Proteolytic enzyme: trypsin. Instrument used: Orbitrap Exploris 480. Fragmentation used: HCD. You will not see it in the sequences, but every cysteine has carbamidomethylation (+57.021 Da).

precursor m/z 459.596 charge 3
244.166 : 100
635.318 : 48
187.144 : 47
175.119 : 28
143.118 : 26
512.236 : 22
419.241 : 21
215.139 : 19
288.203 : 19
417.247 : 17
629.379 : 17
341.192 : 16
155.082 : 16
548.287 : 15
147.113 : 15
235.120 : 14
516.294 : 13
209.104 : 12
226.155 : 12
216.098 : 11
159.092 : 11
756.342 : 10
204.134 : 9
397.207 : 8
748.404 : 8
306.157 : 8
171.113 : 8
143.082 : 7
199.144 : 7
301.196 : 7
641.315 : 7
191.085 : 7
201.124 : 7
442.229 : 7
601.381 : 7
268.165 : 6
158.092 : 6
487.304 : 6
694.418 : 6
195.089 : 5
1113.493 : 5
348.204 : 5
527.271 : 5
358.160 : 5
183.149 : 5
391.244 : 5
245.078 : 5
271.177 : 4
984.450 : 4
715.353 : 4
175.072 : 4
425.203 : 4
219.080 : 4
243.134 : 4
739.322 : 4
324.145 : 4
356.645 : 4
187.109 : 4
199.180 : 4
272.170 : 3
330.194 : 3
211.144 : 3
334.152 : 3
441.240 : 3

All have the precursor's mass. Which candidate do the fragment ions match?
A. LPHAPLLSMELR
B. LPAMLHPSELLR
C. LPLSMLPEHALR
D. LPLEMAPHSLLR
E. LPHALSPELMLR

A, which is LPHAPLLSMELR. Ion types: b and y; matched: 11 for A, 3 for B, 4 for C, 4 for D and 5 for E.

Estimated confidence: confident, 99%
Fragment matches:
ion	m/z
y1-NH3	158.09
y1	175.12
a2	183.15
b2	211.14
y2-NH3	271.18
y2	288.20
int(PHA)	306.16
b3-H2O	330.19
b3	348.20
a4	391.24
y3	417.25
b4	419.24
b5	516.29
y4	548.29
a6	601.38
b6	629.38
y5	635.32
y6	748.40